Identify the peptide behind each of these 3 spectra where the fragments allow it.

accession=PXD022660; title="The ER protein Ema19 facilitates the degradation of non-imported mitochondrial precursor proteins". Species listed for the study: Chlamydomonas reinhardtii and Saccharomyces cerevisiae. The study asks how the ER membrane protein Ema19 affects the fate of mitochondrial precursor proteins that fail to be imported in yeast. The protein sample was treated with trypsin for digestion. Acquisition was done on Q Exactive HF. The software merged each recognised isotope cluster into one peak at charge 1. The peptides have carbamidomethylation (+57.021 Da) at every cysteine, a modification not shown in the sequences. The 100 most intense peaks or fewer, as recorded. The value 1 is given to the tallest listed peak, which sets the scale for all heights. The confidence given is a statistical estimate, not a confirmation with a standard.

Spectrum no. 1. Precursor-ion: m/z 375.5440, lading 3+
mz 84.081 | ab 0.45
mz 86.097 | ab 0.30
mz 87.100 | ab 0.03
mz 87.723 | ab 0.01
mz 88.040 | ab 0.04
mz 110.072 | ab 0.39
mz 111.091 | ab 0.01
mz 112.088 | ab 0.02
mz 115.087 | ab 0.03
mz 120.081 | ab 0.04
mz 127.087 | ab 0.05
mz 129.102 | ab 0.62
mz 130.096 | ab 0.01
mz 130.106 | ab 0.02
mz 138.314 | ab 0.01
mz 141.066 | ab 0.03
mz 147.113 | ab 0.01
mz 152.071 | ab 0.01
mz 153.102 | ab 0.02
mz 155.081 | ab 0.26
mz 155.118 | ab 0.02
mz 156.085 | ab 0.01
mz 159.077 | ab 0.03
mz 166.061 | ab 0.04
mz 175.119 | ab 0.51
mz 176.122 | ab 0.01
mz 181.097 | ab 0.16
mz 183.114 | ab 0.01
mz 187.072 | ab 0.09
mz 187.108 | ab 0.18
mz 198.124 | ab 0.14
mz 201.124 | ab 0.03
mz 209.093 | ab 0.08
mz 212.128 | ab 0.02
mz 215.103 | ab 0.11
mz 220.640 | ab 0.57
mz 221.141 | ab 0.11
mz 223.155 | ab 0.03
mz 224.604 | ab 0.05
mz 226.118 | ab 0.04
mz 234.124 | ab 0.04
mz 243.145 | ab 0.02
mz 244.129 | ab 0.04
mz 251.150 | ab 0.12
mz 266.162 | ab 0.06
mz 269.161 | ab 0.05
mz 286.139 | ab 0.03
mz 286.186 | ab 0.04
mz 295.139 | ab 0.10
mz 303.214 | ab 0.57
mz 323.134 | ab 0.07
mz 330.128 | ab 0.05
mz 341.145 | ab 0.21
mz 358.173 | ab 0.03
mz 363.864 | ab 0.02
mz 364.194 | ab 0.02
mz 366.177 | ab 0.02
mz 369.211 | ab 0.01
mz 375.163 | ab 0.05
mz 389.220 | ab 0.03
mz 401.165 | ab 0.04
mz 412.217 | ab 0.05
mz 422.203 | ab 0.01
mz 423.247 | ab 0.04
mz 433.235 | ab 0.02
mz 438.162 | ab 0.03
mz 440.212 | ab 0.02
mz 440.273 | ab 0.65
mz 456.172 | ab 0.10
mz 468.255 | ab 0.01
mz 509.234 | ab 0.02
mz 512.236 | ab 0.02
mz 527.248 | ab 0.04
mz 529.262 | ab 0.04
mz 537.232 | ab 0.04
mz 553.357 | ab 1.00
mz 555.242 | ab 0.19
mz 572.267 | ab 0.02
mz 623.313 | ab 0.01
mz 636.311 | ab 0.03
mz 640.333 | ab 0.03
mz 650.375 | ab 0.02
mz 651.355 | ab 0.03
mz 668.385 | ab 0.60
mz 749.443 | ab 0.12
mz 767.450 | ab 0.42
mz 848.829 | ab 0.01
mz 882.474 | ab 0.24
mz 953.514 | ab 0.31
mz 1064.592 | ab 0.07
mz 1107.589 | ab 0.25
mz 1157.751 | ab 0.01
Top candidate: [+43.0058]-KADVDLHKR
Chance of being right: 90%
Alternatives: none in contention
Formula: C47H81N17O15; Monoisotopic mass: 1123.6098 Da; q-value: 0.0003; Order taken from the database: none
Peaks accounted for:
K-NH3 immonium: 84.081
L/I immonium: 86.097
L/I immonium isotope: 87.100
D immonium: 88.040
H immonium: 110.072
R-NH3 immonium: 112.088
internal AD-CO: 159.077
y1: 175.119
y1 isotope: 176.122
internal AD: 187.072
internal DV-CO: 187.108
y3-NH3++: 212.128
internal DV: 215.103
y3++: 220.640
y3++ isotope: 221.141
internal LH-CO: 223.155
b2-NH3: 226.118
b2: 243.145
internal LH: 251.150
internal HK: 266.162
internal ADV: 286.139
y2-NH3: 286.186
y2: 303.214
internal DVD: 330.128
b3-NH3: 341.145
b3: 358.173
internal DLH: 366.177
internal ADVD: 401.165
y3-NH3: 423.247
b4-NH3: 440.212
y3: 440.273
y8-H2O++: 468.255
y4: 553.357
b5-NH3: 555.242
b5: 572.267
y5-H2O: 650.375
y5-NH3: 651.355
y5: 668.385
y6-H2O: 749.443
y6: 767.450
y7: 882.474
y8: 953.514

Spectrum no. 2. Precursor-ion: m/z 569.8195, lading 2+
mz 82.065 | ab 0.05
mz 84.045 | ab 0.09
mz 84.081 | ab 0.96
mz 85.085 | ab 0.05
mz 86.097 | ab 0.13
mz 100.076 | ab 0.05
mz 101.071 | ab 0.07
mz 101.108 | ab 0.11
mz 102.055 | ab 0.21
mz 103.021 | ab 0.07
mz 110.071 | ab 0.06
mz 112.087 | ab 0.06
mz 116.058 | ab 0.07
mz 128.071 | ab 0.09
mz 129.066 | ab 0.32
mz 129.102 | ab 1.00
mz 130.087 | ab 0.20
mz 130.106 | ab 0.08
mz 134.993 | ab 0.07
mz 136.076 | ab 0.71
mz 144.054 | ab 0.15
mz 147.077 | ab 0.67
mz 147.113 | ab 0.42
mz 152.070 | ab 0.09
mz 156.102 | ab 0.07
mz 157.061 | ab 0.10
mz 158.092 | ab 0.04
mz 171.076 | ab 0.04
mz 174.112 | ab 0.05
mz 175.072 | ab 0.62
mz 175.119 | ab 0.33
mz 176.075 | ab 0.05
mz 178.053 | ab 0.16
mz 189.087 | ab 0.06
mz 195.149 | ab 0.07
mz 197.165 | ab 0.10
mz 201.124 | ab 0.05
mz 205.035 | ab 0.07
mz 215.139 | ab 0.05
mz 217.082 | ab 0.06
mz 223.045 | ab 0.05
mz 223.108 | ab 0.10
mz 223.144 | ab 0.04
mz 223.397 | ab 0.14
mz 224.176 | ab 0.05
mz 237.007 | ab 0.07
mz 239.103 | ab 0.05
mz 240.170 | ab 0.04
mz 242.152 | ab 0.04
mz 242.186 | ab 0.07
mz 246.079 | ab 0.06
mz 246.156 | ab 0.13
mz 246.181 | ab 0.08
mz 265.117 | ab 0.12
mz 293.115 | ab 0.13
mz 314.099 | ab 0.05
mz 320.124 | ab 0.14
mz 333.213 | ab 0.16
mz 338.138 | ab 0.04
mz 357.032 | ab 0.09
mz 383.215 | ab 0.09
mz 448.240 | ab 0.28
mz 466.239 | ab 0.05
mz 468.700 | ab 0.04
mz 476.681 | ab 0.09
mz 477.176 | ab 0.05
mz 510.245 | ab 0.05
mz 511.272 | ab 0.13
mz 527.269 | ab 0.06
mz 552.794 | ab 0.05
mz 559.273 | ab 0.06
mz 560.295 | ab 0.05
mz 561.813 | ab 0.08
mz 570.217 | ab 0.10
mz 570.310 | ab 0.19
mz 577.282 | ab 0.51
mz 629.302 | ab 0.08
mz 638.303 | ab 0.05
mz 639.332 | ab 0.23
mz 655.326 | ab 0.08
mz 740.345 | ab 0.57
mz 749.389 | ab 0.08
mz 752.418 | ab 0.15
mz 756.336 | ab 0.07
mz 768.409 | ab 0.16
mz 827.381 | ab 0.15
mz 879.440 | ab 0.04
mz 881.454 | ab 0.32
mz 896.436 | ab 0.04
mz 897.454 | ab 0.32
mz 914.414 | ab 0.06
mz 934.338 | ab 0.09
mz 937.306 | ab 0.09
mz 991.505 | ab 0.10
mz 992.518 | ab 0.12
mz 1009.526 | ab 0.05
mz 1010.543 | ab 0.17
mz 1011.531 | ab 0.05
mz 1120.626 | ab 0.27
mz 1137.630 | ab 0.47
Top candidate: KLEIQQH[+15.9949]AR
Chance of being right: 25%
Alternatives: none in contention
Peaks accounted for:
E-H2O immonium: 84.045
K-NH3 immonium: 84.081
K-NH3 immonium isotope: 85.085
L/I immonium: 86.097
Q immonium: 101.071
a1: 101.108
E immonium: 102.055
H immonium: 110.071
R-NH3 immonium: 112.087
y1-NH3: 158.092
y1: 175.119
b2-H2O: 224.176
b2: 242.186
y2: 246.156
y4-NH3: 510.245
y4: 527.269
y5-NH3: 638.303
y5: 655.326
y6: 768.409
y7-H2O: 879.440
y7: 897.454
y8: 1010.543

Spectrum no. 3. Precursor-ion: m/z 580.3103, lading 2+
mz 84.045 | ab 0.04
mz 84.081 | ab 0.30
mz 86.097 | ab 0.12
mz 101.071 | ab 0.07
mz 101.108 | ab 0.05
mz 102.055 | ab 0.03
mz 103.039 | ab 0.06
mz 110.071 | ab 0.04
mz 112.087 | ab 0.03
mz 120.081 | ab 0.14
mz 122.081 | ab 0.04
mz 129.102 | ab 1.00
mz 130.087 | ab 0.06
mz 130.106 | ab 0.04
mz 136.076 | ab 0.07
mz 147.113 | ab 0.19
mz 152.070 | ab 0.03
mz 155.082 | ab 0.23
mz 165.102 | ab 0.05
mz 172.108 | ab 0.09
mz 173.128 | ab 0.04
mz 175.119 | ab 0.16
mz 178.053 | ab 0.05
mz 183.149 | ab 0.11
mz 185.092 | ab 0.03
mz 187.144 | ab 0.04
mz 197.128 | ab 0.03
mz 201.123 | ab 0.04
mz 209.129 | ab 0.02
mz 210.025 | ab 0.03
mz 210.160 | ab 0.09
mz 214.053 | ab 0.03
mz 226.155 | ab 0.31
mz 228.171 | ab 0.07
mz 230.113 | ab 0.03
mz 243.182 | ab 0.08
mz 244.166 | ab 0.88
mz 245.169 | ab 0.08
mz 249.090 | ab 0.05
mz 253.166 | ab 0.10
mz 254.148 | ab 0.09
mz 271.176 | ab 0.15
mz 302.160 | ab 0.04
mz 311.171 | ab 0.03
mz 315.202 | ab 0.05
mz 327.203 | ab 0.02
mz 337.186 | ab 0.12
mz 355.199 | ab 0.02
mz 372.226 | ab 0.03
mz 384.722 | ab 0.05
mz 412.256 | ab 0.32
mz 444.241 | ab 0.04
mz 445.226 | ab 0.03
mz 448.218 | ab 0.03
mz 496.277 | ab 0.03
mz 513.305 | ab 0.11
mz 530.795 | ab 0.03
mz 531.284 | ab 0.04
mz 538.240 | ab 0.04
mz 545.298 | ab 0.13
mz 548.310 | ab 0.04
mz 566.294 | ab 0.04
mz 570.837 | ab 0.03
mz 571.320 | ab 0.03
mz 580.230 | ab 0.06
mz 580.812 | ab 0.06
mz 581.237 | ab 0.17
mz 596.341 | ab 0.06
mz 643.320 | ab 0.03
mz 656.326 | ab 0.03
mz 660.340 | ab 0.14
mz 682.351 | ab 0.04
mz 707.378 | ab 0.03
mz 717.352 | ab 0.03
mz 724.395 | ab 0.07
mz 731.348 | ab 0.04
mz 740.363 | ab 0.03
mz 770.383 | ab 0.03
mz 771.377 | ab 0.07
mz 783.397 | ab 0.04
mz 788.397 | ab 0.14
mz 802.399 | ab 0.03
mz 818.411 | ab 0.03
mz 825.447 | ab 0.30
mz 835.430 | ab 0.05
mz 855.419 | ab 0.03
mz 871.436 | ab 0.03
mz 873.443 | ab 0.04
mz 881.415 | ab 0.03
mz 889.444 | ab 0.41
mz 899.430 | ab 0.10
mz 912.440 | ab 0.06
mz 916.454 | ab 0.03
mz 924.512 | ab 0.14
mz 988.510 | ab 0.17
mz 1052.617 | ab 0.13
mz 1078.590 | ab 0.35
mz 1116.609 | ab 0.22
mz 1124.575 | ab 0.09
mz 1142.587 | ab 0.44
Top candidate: [+43.0058]-KVTQM[+15.9949]TPAPK
Chance of being right: 90%
Alternatives: none in contention
Formula: C49H86N14O16S; Monoisotopic mass: 1158.6067 Da; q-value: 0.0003; Order taken from the database: none
Peaks accounted for:
Q-NH3 immonium: 84.045
K-NH3 immonium: 84.081
Q immonium: 101.071
K immonium: 101.108
y1-H2O: 129.102
y1-NH3: 130.087
y1-H2O isotope: 130.106
y1: 147.113
b1: 172.108
y2-H2O: 226.155
a2: 243.182
y2: 244.166
y2 isotope: 245.169
b2-H2O: 253.166
b2-NH3: 254.148
b2: 271.176
y3: 315.202
b3-NH3: 355.199
b3: 372.226
y4: 412.256
y8++: 445.226
y5-NH3: 496.277
y5: 513.305
prec-CH4SO++: 548.310
y6-CH4SO: 596.341
y6: 660.340
y7-CH4SO: 724.395
y7-H2O: 770.383
y7-NH3: 771.377
y7: 788.397
y8-CH4SO: 825.447
y8-H2O: 871.436
y8: 889.444
b8-NH3: 899.430
b8: 916.454
y9-CH4SO: 924.512
y9: 988.510